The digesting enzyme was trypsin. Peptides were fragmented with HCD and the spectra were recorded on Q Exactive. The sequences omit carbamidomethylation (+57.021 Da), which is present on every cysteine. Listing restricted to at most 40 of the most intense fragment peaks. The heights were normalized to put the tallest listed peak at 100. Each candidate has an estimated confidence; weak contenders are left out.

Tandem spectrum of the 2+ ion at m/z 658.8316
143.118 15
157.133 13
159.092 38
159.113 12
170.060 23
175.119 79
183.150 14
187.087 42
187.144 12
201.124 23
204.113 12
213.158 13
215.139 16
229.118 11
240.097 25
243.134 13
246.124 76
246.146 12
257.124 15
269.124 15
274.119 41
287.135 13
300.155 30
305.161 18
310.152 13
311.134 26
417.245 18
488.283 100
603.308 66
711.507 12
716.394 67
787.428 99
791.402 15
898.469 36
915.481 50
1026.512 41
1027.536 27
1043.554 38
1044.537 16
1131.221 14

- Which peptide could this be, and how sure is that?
  SWQQALDALER 99%

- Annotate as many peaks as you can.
  159.092 is immonium W, 175.119 is y1, 201.124 is int. LD-CO, 215.139 is int. LE-CO, 229.118 is int. LD, 243.134 is int. LE, 246.124 is a2, 257.124 is int. QQ, 274.119 is b2, 287.135 is y2-NH3, 300.155 is int. ALD, 417.245 is y3, 488.283 is y4, 603.308 is y5, 716.394 is y6, 787.428 is y7, 898.469 is y8-NH3, 915.481 is y8, 1026.512 is y9-NH3, 1043.554 is y9

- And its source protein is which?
  COP9 signalosome complex subunit 3 (MMYC01_202964, A0A175WDR9), residues 225 to 235.

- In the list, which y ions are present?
  y1, y3, y4, y5, y6, y7, y8 and y9.